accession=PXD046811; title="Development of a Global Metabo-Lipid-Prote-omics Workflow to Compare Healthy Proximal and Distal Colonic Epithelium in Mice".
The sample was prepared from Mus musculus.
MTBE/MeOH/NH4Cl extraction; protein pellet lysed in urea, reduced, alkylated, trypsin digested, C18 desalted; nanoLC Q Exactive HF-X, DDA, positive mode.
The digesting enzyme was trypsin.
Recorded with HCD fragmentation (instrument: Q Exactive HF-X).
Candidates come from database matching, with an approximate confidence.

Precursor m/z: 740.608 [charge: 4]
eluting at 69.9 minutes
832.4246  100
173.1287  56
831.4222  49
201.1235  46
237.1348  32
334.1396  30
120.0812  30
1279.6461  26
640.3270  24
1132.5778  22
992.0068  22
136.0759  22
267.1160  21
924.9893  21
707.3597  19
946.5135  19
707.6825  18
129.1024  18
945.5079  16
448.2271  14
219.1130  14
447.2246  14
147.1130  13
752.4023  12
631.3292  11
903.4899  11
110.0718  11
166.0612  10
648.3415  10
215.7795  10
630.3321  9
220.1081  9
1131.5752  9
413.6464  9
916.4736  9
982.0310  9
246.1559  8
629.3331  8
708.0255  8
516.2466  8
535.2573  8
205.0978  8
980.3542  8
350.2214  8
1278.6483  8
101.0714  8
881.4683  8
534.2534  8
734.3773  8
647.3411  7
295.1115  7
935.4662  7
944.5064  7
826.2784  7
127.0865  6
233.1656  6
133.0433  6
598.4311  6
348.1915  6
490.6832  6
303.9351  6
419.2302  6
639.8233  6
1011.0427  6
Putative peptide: YMC[+57.0215]ENQATISSK[+43.0058]LQTC[+57.0215]C[+57.0215]DKPLLKK, 35%
Peak identities: 101.0714: imm Q, 129.1024: y(1)-H2O, 133.0433: imm C(cam), 136.0759: imm Y, 147.1130: y(1), 267.1160: a(2), 295.1115: b(2), 598.4311: y(5), 752.4023: y(12)(2+), 826.2784: b(6), 881.4683: y(14)(2+), 916.4736: y(15)-NH3(2+), 924.9893: y(15)(2+), 980.3542: b(8)-H2O